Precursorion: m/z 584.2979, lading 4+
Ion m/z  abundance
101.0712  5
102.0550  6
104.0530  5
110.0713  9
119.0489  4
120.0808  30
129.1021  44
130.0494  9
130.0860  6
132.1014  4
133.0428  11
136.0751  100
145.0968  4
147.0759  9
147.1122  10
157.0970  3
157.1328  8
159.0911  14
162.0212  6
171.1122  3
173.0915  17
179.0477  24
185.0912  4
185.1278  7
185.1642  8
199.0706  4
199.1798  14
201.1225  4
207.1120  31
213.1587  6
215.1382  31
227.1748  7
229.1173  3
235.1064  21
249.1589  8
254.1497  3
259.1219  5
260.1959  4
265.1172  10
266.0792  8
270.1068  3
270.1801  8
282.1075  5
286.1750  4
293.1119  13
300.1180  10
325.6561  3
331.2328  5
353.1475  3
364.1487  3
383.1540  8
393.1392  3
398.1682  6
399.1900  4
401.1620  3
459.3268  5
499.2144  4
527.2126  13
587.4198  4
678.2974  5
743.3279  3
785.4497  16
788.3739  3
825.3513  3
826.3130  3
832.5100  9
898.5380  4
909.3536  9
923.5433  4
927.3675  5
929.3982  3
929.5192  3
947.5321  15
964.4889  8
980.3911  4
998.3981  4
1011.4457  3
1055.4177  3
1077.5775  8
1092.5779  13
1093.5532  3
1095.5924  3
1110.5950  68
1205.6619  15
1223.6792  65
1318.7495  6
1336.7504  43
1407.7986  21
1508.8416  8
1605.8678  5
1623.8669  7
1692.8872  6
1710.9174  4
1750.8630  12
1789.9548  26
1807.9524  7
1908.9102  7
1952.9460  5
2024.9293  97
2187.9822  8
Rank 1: YAYEPSDTALLYDNMKKALK, probability 99%
Formula: C106H164N24O33S
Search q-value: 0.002
Protein: Anterior gradient protein 2 homolog (Agr2, O88312)
Residues: 150-169
Observed mass: 2333.162 Da
Interpreted peaks: imm. E = 102.0550, imm. M = 104.0530, y(1)-H2O = 129.1021, y(1)-NH3 = 130.0860, imm. Y = 136.0751, int(TA-CO) = 145.0968, y(1) = 147.1122, int(PS-CO) = 157.0970, int(AL-CO) = 157.1328, int(TA) = 173.0915, int(PS) = 185.0912, int(AL) = 185.1278, int(LL-CO) = 199.1798, a(2) = 207.1120, int(LL) = 227.1748, b(2) = 235.1064, y(2) = 260.1959, int(YE-CO) = 265.1172, int(PSD-H2O) = 282.1075, int(TAL) = 286.1750, int(YE) = 293.1119, int(PSD) = 300.1180, y(3) = 331.2328, int(AYE) = 364.1487, int(YDN) = 393.1392, b(3) = 398.1682, int(PSDT) = 401.1620, y(4) = 459.3268, a(4) = 499.2144, b(4) = 527.2126, y(5) = 587.4198, b(7) = 826.3130, y(7) = 832.5100, b(8)-H2O = 909.3536, b(8) = 927.3675, y(8)-H2O = 929.5192, y(8) = 947.5321, b(9)-H2O = 980.3911, b(9) = 998.3981, y(9)-H2O = 1092.5779, y(9)-NH3 = 1093.5532, y(9) = 1110.5950, y(10)-H2O = 1205.6619, y(10) = 1223.6792, y(11)-H2O = 1318.7495, y(11) = 1336.7504, y(12) = 1407.7986, y(13) = 1508.8416, y(14)-H2O = 1605.8678, y(14) = 1623.8669, y(15)-H2O = 1692.8872, y(15) = 1710.9174, y(16)-H2O = 1789.9548, y(16) = 1807.9524

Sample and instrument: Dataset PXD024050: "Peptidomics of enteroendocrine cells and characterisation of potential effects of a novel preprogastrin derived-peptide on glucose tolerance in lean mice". The biological source of the sample is Mus musculus. Protease treatment was omitted before the peptides were measured. MS instrument: Q Exactive.